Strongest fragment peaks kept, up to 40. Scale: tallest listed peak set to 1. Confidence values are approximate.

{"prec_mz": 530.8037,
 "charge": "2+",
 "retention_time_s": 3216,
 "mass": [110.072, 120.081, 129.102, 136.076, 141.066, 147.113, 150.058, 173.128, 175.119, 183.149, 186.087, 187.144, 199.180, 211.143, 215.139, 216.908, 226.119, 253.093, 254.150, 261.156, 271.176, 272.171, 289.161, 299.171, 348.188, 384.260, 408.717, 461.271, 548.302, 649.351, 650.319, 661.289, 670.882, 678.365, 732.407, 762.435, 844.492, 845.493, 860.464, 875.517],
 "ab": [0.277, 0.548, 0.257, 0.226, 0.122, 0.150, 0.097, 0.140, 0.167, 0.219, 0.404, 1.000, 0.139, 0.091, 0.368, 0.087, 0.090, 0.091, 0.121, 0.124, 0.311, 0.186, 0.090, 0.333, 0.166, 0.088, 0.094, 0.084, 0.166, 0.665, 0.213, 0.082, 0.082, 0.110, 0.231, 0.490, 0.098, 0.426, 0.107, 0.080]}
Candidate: GGALLTSLSNK
Probability correct: 0.99
Other candidates: none
Molecular formula: C45H81N13O16 | Intensity explained: 37% | Backbone bonds with an ion: 8 of 10 | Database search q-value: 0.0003 | Source protein: -domain-containing protein (A0A0F7STP6) | Precursor neutral mass: 1059.593 Da
Interpreted peaks: y6 649.351 | y7 762.435 | b3 186.087 | b4 299.171 | a4 271.176 | y1-H2O 129.102 | y3 348.188 | y5 548.302 | y1 147.113 | y2 261.156 | y4 461.271 | y8 875.517

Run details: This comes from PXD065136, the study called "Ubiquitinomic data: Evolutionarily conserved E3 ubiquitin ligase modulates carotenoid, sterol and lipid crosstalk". Sample source (organism): Phaffia rhodozyma. Recorded for this sample: strain: CBS 6938; material: cells; time: 12 h culture; extract: K-ε-GG ubiquitin remnant peptide enrichment. The proteins underwent trypsin digestion. Instrument: Q Exactive HF-X; fragmentation: HCD.